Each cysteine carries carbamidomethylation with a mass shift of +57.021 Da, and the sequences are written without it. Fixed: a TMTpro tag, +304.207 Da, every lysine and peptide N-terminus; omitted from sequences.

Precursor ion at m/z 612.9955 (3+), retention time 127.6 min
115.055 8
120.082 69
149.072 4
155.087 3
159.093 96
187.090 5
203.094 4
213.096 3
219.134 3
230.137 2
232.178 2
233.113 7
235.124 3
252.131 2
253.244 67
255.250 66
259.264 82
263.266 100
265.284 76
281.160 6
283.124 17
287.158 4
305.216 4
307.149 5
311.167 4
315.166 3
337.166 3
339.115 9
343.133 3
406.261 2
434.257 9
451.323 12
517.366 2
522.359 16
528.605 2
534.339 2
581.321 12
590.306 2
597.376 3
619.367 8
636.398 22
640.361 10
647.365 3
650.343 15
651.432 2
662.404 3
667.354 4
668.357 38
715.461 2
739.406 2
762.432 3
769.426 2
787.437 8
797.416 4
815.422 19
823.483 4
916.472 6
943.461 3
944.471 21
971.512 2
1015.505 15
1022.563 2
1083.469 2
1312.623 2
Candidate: EFSFEAWNAK
Confidence in the match: confident
Modified residues: only the fixed ones; Chemical formula: C74[13C]14H127N15[15N]4O23; Calculated mass: 1835.9703 Da; Share of listed intensity explained: 41%; Bonds covered: 9 of 9; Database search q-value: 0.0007; Neutral mass: 1835.965 Da; Stretches of unproven order: none
Peak annotations: imm. F = 120.08, imm. W = 159.09, cleaved tag = 305.22, a1 = 406.26, b1 = 434.26, y1 = 451.32, y2 = 522.36, b2 = 581.32, y3-NH3 = 619.37, y3 = 636.40, a3 = 640.36, b3-H2O = 650.34, b3 = 668.36, b4-H2O = 797.42, b4 = 815.42, a5 = 916.47, b5 = 944.47, b6 = 1015.51, y6 = 1022.56

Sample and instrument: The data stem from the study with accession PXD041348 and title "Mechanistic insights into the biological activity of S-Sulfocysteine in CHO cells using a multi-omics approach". Sample organism: Cricetulus griseus. The sample: run type: fraction series; strain: CHO-K1 GS; material: cells; extract: tryptic peptides, high pH reversed-phase fraction; fraction: fraction 3. Cleaved with trypsin. Instrument used: timsTOF Pro.